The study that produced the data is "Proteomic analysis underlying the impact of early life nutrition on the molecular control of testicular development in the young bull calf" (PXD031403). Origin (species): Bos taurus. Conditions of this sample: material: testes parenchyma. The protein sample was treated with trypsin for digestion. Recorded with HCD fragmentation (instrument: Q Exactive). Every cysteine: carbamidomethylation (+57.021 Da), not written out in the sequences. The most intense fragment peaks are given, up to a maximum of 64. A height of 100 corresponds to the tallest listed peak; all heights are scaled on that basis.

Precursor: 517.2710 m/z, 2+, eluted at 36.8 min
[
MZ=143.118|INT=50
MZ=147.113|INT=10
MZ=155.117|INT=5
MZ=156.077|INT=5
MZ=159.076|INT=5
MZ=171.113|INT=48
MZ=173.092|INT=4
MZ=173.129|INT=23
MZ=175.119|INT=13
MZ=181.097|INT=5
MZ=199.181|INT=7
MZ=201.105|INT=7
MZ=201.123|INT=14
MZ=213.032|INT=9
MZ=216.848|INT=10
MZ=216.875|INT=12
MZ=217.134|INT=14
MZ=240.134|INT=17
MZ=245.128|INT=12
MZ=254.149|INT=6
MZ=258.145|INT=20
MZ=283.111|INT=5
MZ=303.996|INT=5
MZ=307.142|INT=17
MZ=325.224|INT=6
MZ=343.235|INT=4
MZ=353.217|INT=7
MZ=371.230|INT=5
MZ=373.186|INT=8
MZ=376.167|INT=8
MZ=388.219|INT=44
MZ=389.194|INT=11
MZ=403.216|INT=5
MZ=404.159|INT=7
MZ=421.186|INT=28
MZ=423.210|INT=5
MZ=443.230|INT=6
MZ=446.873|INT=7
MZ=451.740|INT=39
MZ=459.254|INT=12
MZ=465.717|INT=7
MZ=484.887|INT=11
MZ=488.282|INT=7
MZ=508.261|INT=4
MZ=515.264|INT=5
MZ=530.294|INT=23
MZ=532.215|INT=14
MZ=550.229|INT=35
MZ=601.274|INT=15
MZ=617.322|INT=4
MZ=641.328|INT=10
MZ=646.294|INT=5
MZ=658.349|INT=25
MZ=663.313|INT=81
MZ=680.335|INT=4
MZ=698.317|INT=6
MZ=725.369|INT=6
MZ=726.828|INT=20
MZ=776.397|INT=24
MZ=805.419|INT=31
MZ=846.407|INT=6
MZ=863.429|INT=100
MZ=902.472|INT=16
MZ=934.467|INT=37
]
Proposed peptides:
1. VASLLENCK - almost certain, 99%
Molecular formula: C43H76N12O15S | Error: +0.1 ppm | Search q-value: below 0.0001 | Measured neutral mass: 1032.527 Da | Stretches of unproven order: none
Assignments:
| m/z | ion |
|---|---|
| 863.43 | y7 |
| 663.31 | y5 |
| 143.12 | a2 |
| 171.11 | b2 |
| 934.47 | y8 |
| 550.23 | y4 |
| 421.19 | y3 |
| 776.40 | y6 |
| 173.13 | internal SL-CO |
| 258.15 | b3 |
| 240.13 | b3-H2O |
| 307.14 | y2 |
| 201.12 | internal SL |
| 532.22 | y4-H2O |
| 147.11 | y1 |
| 404.16 | y3-NH3 |
| 353.22 | b4-H2O |
| 846.41 | y7-NH3 |
| 159.08 | internal AS |
| 371.23 | b4 |
| 423.21 | y7-H2O^2 |
| 508.26 | prec-H2O^2 |
| 343.24 | a4 |